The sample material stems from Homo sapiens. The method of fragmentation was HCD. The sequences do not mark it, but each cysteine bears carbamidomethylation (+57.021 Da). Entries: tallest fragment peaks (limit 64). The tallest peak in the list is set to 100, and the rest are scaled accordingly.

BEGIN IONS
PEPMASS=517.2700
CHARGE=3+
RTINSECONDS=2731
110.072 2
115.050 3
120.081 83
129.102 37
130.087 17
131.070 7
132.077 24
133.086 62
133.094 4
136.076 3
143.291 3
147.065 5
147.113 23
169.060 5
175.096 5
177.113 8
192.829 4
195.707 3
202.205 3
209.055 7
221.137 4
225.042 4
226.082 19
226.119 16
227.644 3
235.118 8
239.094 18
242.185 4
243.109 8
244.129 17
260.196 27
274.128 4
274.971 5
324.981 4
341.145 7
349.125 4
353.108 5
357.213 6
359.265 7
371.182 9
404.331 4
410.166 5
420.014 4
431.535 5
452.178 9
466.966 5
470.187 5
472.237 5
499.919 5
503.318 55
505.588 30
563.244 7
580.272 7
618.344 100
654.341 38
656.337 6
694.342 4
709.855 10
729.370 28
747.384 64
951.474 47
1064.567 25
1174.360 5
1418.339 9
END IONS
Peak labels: y1 +K at 147.113, y2 +L at 260.196, y3 +V at 359.265, y5 +GS at 503.318, y6 +D at 618.344, y7 +E at 747.384, y9 +GF at 951.474, y10 +L at 1064.567, y12(2+) +DK at 654.341, b2 +NQ at 243.109, b6 at 656.337, y1-18 at 129.102, y1-17 at 130.087, y2-18 at 242.185, y7-18 at 729.370, y13-17(2+) at 709.855, b2-17 at 226.082, int DK at 244.129, int DKL at 357.213, imm(F) at 120.081
Best hit: NQDKLGFEDGSVLK
Certainty: 90%
Could also be: -
Modifications: none
Formula: C67H108N18O24
Calculated mass: 1548.7784 Da
Precursor mass error: +6.3 ppm
Backbone bonds with an ion: 10 of 13
Protein: Ubiquitin carboxyl-terminal hydrolase isozyme L1 (UCHL1, P09936)
Protein's organism: Homo sapiens
Observed mass: 1548.788 Da